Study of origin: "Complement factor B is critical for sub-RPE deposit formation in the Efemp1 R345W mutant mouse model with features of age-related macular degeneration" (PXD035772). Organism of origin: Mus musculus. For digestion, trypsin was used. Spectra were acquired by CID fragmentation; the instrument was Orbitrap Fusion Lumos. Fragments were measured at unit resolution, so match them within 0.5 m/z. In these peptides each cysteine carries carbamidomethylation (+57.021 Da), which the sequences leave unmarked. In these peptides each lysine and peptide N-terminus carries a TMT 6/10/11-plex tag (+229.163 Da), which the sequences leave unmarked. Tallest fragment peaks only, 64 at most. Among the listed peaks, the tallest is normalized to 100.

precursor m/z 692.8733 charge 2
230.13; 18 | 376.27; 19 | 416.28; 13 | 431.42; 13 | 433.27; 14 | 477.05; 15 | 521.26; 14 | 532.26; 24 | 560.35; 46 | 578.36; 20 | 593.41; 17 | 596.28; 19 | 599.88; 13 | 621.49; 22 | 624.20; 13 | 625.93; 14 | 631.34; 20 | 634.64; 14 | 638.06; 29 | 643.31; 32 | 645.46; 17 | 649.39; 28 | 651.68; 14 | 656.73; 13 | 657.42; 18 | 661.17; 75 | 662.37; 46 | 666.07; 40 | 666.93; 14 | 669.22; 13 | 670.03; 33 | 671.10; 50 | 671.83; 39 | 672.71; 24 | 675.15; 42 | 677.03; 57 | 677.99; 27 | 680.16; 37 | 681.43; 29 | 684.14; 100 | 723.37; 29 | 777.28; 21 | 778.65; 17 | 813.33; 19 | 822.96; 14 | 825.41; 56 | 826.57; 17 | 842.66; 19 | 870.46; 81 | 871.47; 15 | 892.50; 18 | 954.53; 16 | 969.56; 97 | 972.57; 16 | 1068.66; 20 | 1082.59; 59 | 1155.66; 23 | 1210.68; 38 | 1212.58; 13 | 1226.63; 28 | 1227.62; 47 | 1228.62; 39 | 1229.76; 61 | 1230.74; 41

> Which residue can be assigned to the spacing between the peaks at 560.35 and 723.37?
Gap: 163.02 | Match: tyrosine (Y) | Residue mass: 163.06

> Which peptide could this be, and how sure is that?
SNEYFVLQR - 0.99

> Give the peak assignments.
y3 (416.28) | b2 (431.42) | a3 (532.26) | b3 (560.35) | prec-H2O^2+ (684.14) | b4 (723.37) | y6 (825.41) | y6 isotope (826.57) | b5 (870.46) | b5 isotope (871.47) | y7 (954.53) | b6 (969.56) | y8 (1068.66) | b7 (1082.59) | b8 (1210.68)

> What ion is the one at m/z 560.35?
The peak at m/z 560.35 is b3: the first 3 residues (SNE), charge 1+.

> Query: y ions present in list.
y3, y6, y7 and y8.